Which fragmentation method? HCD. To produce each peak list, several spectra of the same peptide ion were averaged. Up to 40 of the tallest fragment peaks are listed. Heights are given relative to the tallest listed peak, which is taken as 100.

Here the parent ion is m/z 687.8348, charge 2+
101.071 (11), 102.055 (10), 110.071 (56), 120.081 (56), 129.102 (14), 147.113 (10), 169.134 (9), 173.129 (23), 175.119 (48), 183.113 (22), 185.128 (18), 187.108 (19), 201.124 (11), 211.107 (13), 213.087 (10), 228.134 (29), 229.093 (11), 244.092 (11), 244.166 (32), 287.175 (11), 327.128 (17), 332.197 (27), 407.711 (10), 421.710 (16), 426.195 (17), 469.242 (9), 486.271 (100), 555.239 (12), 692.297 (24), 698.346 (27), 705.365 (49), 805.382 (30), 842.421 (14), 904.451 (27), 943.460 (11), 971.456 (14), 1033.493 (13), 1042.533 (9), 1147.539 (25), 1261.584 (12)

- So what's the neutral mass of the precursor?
  Taking the proton mass 1.00728 off the m/z and then multiplying by 2 gives 1373.655 Da.

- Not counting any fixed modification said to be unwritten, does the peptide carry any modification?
  Yes, specifically a sodium ion in place of a proton on the C-terminus.

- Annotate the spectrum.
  [(327.128, "y3 +QAS-[+21.9819]"), (426.195, "y4 +V"), (555.239, "y5 +E"), (692.297, "y6 +H"), (805.382, "y7 +L"), (904.451, "y8 +V"), (1033.493, "y9 +E"), (1147.539, "y10 +N"), (1261.584, "y11 +N"), (228.134, "b2 +LN"), (211.107, "b2-NH3"), (101.071, "imm(Q)"), (102.055, "imm(E)"), (110.071, "imm(H)")]

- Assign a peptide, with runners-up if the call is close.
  {"LNNEVLHEVQAS with a sodium ion in place of a proton (+21.982 Da); the site is not settled": 0.99}

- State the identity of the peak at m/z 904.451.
  For m/z 904.451, the assignment is y8: the last 8 residues (VLHEVQAS), charge 1+.